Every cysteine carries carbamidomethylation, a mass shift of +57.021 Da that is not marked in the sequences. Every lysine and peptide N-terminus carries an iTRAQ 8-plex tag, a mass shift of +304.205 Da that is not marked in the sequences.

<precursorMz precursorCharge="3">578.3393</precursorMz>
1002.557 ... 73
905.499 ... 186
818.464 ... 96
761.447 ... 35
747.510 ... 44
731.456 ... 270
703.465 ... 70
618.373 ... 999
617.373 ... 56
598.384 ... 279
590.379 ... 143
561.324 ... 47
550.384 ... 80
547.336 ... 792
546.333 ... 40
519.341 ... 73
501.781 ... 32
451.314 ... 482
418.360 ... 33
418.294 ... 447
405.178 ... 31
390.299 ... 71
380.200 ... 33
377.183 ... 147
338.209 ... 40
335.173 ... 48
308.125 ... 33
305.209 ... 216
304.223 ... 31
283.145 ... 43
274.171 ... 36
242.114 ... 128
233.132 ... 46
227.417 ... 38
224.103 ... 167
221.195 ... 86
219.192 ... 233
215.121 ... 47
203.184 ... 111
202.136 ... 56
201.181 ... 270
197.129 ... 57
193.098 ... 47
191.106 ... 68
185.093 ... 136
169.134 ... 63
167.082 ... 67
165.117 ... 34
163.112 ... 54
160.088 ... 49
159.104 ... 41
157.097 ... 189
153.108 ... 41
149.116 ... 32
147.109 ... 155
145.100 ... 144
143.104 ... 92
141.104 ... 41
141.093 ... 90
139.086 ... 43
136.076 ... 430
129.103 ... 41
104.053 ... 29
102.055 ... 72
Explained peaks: y1 451.314, y2 598.384, y3 761.447, y4 818.464, y5 905.499, y6 1002.557, y6^2+ 501.781, b1 418.294, b2 547.336, b3 618.373, b4 731.456, a1 390.299, a2 519.341, a3 590.379, a4 703.465, internal PS-CO 157.097, internal PS-H2O 167.082, internal PS 185.093, internal PSG-H2O 224.103, internal PSG 242.114, internal SGY 308.125, immonium E 102.055, immonium Y 136.076, tag ion 305.209
Matches: {"IEAIPSGYFK": "99%"}
PTMs: only the fixed ones
Monoisotopic mass: 1732.0021 Da
Precursor error: -3.5 ppm
Bond coverage: 9 of 9
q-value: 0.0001
Protein match: Proline and arginine rich end leucine rich repeat protein (PRELP, A0A8C2R371)
Protein positions: 295-304
Order taken from the database: none

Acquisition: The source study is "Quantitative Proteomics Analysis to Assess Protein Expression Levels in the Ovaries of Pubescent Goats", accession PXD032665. The sample was prepared from Capra hircus. Experimental condition: strain: Anhui white goat; material: ovary; itraq mix: prepubertal and pubertal ovaries. Proteolysis was carried out with trypsin. MS instrument: Q Exactive HF.